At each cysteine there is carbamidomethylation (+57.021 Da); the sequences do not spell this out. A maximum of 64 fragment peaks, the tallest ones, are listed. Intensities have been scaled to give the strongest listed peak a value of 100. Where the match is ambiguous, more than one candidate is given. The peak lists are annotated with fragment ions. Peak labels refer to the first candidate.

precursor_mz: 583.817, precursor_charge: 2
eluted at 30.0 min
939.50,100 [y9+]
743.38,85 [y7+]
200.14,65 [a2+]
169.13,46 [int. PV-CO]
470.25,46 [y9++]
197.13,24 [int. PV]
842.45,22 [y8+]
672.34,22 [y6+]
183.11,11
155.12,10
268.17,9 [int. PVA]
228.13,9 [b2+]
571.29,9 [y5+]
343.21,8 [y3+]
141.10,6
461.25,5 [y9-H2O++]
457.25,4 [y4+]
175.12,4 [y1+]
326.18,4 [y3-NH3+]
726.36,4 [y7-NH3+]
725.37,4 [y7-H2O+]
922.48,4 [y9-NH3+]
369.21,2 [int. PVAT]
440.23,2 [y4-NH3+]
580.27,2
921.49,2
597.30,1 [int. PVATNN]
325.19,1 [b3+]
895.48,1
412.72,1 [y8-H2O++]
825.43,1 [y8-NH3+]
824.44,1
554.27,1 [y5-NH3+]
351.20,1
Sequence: NIPVATNNPAR - very strong
Modified residues: none
Chemical formula: C49H83N17O16
Theoretical neutral mass: 1165.6204 Da
Protein: Sialic acid-binding Ig-like lectin 12 (SIGLEC12, Q96PQ1)
Position in protein: 73-83
Taxon: Homo sapiens
Measured neutral mass: 1165.619 Da
Residues the ladder does not order: N1-I2, P9-A10

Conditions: Derived from Homo sapiens. The enzyme used for digestion was trypsin. Precursors were fragmented using HCD.